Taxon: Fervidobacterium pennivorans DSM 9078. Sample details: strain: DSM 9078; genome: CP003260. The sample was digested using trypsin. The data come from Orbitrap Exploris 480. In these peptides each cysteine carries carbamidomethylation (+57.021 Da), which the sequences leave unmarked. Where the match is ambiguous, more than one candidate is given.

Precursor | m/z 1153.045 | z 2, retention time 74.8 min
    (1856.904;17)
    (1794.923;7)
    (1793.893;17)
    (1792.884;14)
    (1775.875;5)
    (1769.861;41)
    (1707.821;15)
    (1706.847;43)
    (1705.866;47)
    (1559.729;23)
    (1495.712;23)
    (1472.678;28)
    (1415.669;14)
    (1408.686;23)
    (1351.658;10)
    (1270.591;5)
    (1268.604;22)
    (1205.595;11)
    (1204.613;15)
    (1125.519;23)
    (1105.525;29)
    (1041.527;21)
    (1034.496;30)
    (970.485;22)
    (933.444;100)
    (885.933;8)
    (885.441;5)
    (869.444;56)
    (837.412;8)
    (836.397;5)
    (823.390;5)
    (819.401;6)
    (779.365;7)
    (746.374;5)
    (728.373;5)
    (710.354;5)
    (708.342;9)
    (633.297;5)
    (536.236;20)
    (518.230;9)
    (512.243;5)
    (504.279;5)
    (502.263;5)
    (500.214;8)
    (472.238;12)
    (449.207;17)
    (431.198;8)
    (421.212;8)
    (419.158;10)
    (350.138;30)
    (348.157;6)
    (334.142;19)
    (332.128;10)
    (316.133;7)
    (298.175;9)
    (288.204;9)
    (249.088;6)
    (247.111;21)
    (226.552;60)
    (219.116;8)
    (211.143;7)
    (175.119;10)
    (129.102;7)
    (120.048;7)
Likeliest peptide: TTM(ox)VSPLSGFYATPGAGM(ox)SEIR (very strong, 99%)
Molecular formula: C99H157N25O34S2 | Calculated mass: 2304.0766 Da | Intensity explained: 71% | Bond coverage: 17 of 21 | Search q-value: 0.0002 | Protein: Aminotransferase (Ferpe_1560, H9UDN4) | Species: Fervidobacterium pennivorans
Peaks accounted for:
- y1, 175.119
- internal PL, 211.143
- internal M(ox)V-CO, 219.116
- internal M(ox)V, 247.111
- y2, 288.204
- internal SPL, 298.175
- internal M(ox)VS-H2O, 316.133
- b3-H2O, 332.128
- internal M(ox)VS, 334.142
- internal TM(ox)V, 348.157
- b3, 350.138
- a4, 421.212
- b4-H2O, 431.198
- b4, 449.207
- b5-CH4SO, 472.238
- internal PLSGF, 502.263
- y4, 504.279
- b5-H2O, 518.230
- b5, 536.236
- b6, 633.297
- y6, 708.342
- b7-H2O, 728.373
- b7, 746.374
- y7, 779.365
- y8, 836.397
- y9-CH4SO, 869.444
- y17++, 885.441
- y9, 933.444
- y10, 1034.496
- y11, 1105.525
- y12, 1268.604
- y14-CH4SO, 1408.686
- y13, 1415.669
- y14, 1472.678
- y15-CH4SO, 1495.712
- y15, 1559.729
- y17-CH4SO, 1705.866
- y17, 1769.861
- y18-CH4SO, 1792.884
- y18-CH4SO 13C, 1793.893
- y18, 1856.904